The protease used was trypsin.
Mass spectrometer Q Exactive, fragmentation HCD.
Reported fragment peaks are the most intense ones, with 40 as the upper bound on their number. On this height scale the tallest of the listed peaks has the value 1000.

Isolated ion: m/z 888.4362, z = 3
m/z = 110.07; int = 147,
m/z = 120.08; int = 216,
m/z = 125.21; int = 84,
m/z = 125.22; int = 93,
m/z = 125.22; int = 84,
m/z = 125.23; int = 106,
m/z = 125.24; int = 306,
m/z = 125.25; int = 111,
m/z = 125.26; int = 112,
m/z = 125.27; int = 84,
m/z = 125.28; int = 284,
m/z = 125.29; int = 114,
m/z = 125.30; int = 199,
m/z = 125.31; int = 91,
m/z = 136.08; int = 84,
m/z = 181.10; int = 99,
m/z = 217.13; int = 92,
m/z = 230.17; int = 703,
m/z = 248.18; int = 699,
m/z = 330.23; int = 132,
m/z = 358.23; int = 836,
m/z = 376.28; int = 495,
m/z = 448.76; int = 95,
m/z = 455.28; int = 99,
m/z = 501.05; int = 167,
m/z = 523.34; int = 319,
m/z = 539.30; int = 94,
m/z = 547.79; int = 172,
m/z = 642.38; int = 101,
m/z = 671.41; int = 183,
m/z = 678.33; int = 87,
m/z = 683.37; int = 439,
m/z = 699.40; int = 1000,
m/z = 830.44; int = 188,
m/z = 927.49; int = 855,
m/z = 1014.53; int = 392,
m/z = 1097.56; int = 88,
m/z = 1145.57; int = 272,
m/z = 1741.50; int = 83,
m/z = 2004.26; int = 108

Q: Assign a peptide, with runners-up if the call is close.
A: [TMT6plex]-QPPFPM[Oxidation]NTM[Oxidation]NVMSPFC[Carbamidomethyl]FK[TMT6plex] (confidence 95%)

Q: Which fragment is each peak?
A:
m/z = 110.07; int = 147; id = ?,
m/z = 120.08; int = 216; id = imm. F,
m/z = 125.21; int = 84; id = ?,
m/z = 125.22; int = 93; id = ?,
m/z = 125.22; int = 84; id = ?,
m/z = 125.23; int = 106; id = ?,
m/z = 125.24; int = 306; id = ?,
m/z = 125.25; int = 111; id = ?,
m/z = 125.26; int = 112; id = ?,
m/z = 125.27; int = 84; id = ?,
m/z = 125.28; int = 284; id = ?,
m/z = 125.29; int = 114; id = ?,
m/z = 125.30; int = 199; id = ?,
m/z = 125.31; int = 91; id = ?,
m/z = 136.08; int = 84; id = ?,
m/z = 181.10; int = 99; id = ?,
m/z = 217.13; int = 92; id = ?,
m/z = 230.17; int = 703; id = cleaved tag,
m/z = 248.18; int = 699; id = ?,
m/z = 330.23; int = 132; id = a(1)+,
m/z = 358.23; int = 836; id = b(1)+,
m/z = 376.28; int = 495; id = y(1)+,
m/z = 448.76; int = 95; id = ?,
m/z = 455.28; int = 99; id = b(2)+,
m/z = 501.05; int = 167; id = ?,
m/z = 523.34; int = 319; id = y(2)+,
m/z = 539.30; int = 94; id = ?,
m/z = 547.79; int = 172; id = ?,
m/z = 642.38; int = 101; id = ?,
m/z = 671.41; int = 183; id = a(4)+,
m/z = 678.33; int = 87; id = ?,
m/z = 683.37; int = 439; id = y(3)+,
m/z = 699.40; int = 1000; id = b(4)+,
m/z = 830.44; int = 188; id = y(4)+,
m/z = 927.49; int = 855; id = y(5)+,
m/z = 1014.53; int = 392; id = y(6)+,
m/z = 1097.56; int = 88; id = ?,
m/z = 1145.57; int = 272; id = y(7)+,
m/z = 1741.50; int = 83; id = ?,
m/z = 2004.26; int = 108; id = ?